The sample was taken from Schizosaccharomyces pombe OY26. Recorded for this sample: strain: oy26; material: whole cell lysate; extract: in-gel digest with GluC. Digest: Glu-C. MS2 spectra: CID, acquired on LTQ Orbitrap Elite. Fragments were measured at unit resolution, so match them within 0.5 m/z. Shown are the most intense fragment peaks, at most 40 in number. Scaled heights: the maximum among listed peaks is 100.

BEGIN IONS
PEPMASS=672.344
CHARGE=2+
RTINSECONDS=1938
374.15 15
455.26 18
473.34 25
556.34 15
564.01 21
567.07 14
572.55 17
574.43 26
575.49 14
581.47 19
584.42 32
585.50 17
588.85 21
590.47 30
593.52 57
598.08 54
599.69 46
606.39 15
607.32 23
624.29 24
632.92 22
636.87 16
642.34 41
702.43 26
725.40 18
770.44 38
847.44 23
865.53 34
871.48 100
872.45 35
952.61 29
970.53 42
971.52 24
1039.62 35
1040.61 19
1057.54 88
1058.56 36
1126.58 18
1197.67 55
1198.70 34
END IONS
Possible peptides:
* GTKSVTKYSSSAQ: secure, 99%
Mods: none | Matched intensity: 71% | Cleavages seen: 11 of 12 | Protein: Histone H2B-alpha (htb1, P04913) | Location: 114-126 | Organism: Schizosaccharomyces pombe | Residues whose order the peaks leave open: G1-T2
Identified fragments: 871.48: y_8, 1057.54: y_10, 593.52: y_11²⁺, 1197.67: b_12, 970.53: y_9, 642.34: y_6, 770.44: y_7, 1058.56: y_10 iso1, 872.45: y_8 iso1, 1039.62: b_10, 1198.70: b_12 iso1, 865.53: b_8, 952.61: b_9, 702.43: b_7, 574.43: b_6, 473.34: b_5, 624.29: y_6-H2O, 971.52: y_9 iso1, 847.44: b_8-H2O, 564.01: b_11²⁺, 1040.61: b_10 iso1, 1126.58: b_11, 455.26: b_5-H2O, 556.34: b_6-H2O, 374.15: b_4 or y_4-H2O